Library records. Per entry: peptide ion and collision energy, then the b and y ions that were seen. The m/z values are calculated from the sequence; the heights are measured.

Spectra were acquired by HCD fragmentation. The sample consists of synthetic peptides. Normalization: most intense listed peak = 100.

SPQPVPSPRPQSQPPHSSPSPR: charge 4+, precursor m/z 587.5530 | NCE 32
185.092(10) (b2)
313.151(6) (b3)
456.257(4) (y4)
481.246(18) (y9^2+)
543.289(4) (y5)
552.285(6) (y15^3+)
581.296(6) (y16^3+)
613.647(71) (y17^3+)
630.321(7) (y6)
631.318(1) (b18^3+)
646.670(8) (y18^3+)
679.020(24) (y19^3+)
701.347(1) (y13^2+)
767.379(4) (y7)
827.924(4) (y15^2+)
864.432(6) (y8)
871.440(4) (y16^2+)
919.966(100) (y17^2+)
961.485(6) (y9)
969.501(3) (y18^2+)

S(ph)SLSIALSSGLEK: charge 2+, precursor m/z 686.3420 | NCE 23
147.113(5) (y1)
255.038(5) (b2)
276.155(5) (y2)
368.122(4) (b3)
389.239(1) (y3)
446.261(8) (y4)
455.154(7) (b4)
533.293(17) (y5)
559.327(3) (y11^2+)
568.238(4) (b5)
620.325(61) (y6)
639.275(4) (b6)
733.409(51) (y7)
752.359(3) (b7)
804.446(100) (y8)
917.530(33) (y9)
1004.562(38) (y10)
1117.646(5) (y11)

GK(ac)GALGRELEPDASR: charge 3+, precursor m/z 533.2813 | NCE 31
175.119(1) (y1)
228.134(8) (b2)
273.138(4) (y5^2+)
285.156(4) (b3)
333.188(7) (y3)
448.215(1) (y4)
527.288(1) (b10^2+)
545.268(11) (y5)
565.283(7) (y10^2+)
621.826(9) (y11^2+)
657.344(9) (y12^2+)
674.310(2) (y6)
685.855(100) (y13^2+)
1053.569(2) (b10)

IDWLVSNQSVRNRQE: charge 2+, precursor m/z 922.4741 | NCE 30
229.118(1) (b2)
415.198(11) (b3)
432.220(1) (y3)
528.282(5) (b4)
546.263(2) (y4)
627.350(2) (b5)
658.837(2) (y11^2+)
715.379(2) (y12^2+)
784.918(8) (b13^2+)
808.419(100) (y13^2+)
848.948(5) (b14^2+)
865.932(2) (y14^2+)
1217.598(3) (y10)
1298.685(1) (b11)
1316.667(2) (y11)
1412.728(2) (b12)

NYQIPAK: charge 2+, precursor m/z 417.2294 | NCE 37
147.113(29) (y1)
218.150(23) (y2)
278.114(4) (b2)
315.203(100) (y3)
406.172(5) (b3)
428.287(15) (y4)
556.345(2) (y5)
616.309(2) (b5)

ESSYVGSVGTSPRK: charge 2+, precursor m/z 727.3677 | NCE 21
304.114(8) (b3)
400.267(12) (y3)
467.177(17) (b4)
487.299(17) (y4)
494.283(4) (y10^2+)
566.246(29) (b5)
575.814(17) (y11^2+)
588.346(8) (y5)
619.330(29) (y12^2+)
623.267(4) (b6)
645.368(54) (y6)
662.846(33) (y13^2+)
710.299(4) (b7)
744.436(21) (y7)
809.368(8) (b8)
831.468(17) (y8)
888.490(100) (y9)
987.558(29) (y10)

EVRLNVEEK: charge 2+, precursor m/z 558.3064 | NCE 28
147.113(29) (y1)
229.118(2) (b2)
276.155(48) (y2)
306.677(1) (b5^2+)
356.211(2) (b6^2+)
385.219(5) (b3)
405.198(7) (y3)
420.732(3) (b7^2+)
444.251(2) (y7^2+)
493.785(48) (y8^2+)
498.303(1) (b4)
504.266(4) (y4)
612.346(11) (b5)
618.309(3) (y5)
711.415(29) (b6)
731.393(4) (y6)
840.457(100) (b7)
887.495(2) (y7)
969.500(55) (b8)

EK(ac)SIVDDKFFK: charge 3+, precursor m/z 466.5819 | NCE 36
147.113(59) (y1)
285.176(10) (y4^2+)
294.181(63) (y2)
300.155(22) (b2)
342.689(37) (y5^2+)
387.187(20) (b3)
400.203(16) (y6^2+)
441.250(90) (y3)
449.737(26) (y7^2+)
500.271(4) (b4)
549.795(4) (y9^2+)
569.345(42) (y4)
684.372(42) (y5)
799.398(100) (y6)
898.467(100) (y7)
1011.551(4) (y8)
1098.583(1) (y9)

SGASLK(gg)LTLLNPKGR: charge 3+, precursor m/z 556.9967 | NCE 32
145.061(41) (b2)
175.119(6) (y1)
216.098(29) (b3)
229.148(22) (y4^2+)
232.140(10) (y2)
286.169(14) (y5^2+)
303.130(15) (b4)
342.711(9) (y6^2+)
360.235(6) (y3)
399.253(11) (y7^2+)
416.214(6) (b5)
436.745(3) (b8^2+)
449.777(25) (y8^2+)
457.288(100) (y4)
506.319(44) (y9^2+)
571.331(74) (y5)
627.388(70) (y10^2+)
658.352(9) (b6)
683.930(27) (y11^2+)
684.415(68) (y6)
727.446(32) (y12^2+)
762.965(10) (y13^2+)
771.436(7) (b7)
791.475(4) (y14^2+)
797.499(33) (y7)
872.484(8) (b8)
898.547(55) (y8)
985.568(9) (b9)
1011.631(35) (y9)
1098.652(2) (b10)
1253.769(2) (y10)

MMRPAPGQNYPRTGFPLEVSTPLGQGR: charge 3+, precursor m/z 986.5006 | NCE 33
175.119(31) (y1)
232.140(7) (y2)
263.088(14) (b2)
417.220(10) (y4)
419.189(76) (b3)
492.231(3) (b9^2+)
573.763(3) (b10^2+)
587.279(10) (b5)
627.357(41) (y6)
700.340(10) (b12^2+)
728.405(10) (y7)
741.353(3) (b7)
750.864(3) (b13^2+)
815.437(31) (y8)
852.909(24) (b15^2+)
869.412(7) (b8)
906.492(17) (y17^2+)
914.505(38) (y9)
957.977(10) (b17^2+)
983.455(17) (b9)
1022.498(45) (b18^2+)
1043.548(24) (y10)
1045.045(7) (y19^2+)
1072.032(7) (b19^2+)
1115.548(7) (b20^2+)
1137.585(10) (y21^2+)
1146.518(21) (b10)
1166.072(14) (b21^2+)
1186.111(38) (y22^2+)
1221.630(10) (y23^2+)
1253.685(45) (y12)
1270.156(100) (y24^2+)
1271.141(86) (b23^2+)
1299.651(7) (b24^2+)
1457.775(10) (y14)
1558.822(10) (y15)

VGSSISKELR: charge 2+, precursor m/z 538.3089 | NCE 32
157.097(19) (b2)
175.119(16) (y1)
244.129(6) (b3)
288.203(34) (y2)
316.690(3) (y5^2+)
331.161(5) (b4)
373.232(6) (y6^2+)
416.748(16) (y7^2+)
417.246(19) (y3)
444.245(1) (b5)
451.253(9) (b9^2+)
460.264(31) (y8^2+)
488.775(72) (y9^2+)
545.341(19) (y4)
632.373(100) (y5)
745.457(31) (y6)
788.415(6) (b8)
832.489(23) (y7)
901.499(3) (b9)
919.521(25) (y8)
976.542(39) (y9)